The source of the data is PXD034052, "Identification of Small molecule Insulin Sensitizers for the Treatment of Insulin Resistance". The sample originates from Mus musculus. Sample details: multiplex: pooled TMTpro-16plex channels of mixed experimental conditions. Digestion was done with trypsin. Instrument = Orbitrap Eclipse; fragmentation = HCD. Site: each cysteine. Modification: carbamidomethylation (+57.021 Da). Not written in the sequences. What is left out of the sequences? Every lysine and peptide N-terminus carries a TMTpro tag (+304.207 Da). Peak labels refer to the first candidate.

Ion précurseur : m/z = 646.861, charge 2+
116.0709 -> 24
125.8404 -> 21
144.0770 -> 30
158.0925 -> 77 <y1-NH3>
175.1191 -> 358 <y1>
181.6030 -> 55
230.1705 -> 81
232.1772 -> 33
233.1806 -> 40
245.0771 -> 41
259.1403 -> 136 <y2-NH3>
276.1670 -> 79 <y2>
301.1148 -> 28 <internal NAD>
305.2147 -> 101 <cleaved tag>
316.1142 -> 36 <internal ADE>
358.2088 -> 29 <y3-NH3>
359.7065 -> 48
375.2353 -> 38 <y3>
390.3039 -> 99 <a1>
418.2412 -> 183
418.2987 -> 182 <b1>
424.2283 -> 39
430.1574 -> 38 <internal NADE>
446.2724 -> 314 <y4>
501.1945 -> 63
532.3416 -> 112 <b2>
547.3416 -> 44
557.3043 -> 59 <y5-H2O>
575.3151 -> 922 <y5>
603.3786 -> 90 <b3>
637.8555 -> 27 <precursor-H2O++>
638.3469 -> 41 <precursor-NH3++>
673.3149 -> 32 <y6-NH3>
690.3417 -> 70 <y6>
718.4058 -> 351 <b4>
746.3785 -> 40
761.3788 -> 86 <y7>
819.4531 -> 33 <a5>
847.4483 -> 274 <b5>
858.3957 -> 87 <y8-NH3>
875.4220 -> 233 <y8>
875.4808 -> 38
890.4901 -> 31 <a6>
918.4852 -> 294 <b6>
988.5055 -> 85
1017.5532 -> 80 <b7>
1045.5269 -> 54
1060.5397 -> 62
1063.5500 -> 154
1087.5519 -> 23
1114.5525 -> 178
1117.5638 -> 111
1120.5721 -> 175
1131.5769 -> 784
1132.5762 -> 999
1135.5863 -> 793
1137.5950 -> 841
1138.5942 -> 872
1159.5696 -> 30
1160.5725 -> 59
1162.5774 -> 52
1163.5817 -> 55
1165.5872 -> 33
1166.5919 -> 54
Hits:
#1 LNADEAVTR [0.99]
Mods: only the fixed ones; Chemical formula: C48[13C]7H94N14[15N]2O19; Theoretical neutral mass: 1291.7057 Da; Matched intensity: 41%; Bond coverage: 8 of 8; Organism: Mus musculus; Observed mass: 1291.707 Da; Order not fixed by the main ion series: none